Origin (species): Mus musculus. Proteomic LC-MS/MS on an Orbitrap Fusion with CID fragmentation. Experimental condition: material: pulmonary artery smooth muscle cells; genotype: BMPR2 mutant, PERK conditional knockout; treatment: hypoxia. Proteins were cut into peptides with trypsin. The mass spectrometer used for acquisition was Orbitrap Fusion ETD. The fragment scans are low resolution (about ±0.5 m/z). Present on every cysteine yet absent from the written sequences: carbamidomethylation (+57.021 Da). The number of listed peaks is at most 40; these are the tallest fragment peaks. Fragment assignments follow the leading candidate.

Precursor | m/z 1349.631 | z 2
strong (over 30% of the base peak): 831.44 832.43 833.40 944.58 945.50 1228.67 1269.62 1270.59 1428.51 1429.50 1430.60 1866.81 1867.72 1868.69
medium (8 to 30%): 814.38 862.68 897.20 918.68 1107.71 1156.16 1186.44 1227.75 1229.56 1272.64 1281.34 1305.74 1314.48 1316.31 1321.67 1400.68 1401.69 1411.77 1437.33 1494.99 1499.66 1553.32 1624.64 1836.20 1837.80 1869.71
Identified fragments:
831.44	y7
1269.62	y11
1227.75	y23++
1270.59	b13
1428.51	b15 +SA
1866.81	b19
814.38	y7-NH3
1429.50	b15 13C
1867.72	b19 13C
Candidate: AGDGRPCPTAESASAPPEDPNVNFLK selected as M+1
Confidence: 0.50
Measured neutral mass: 2697.247 Da (M+1 peak)